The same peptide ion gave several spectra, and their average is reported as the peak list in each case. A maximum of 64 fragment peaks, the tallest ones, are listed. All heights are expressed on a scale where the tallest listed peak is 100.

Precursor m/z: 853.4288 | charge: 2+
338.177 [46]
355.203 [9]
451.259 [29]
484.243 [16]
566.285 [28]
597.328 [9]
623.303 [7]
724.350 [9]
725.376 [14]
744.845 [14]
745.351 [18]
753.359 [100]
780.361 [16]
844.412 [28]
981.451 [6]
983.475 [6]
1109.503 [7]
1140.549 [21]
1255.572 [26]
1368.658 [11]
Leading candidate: TVHIDGTQEQIEHAK
ID confidence: almost certain
PTMs: none
Molecular formula: C72H116N22O26
Calculated mass: 1704.8431 Da
Ions assigned:
338.177 b_3
355.203 y_3
451.259 b_4
484.243 y_4
566.285 b_5
597.328 y_5
623.303 b_6
724.350 b_7
725.376 y_6
744.845 b_13++
745.351 b_13++ M+1
753.359 y_13++
780.361 b_14++
844.412 precursor-H2O++
981.451 b_9
1109.503 b_10
1140.549 y_10
1255.572 y_11
1368.658 y_12

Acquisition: Species: Zea mays. Fragmented by CID.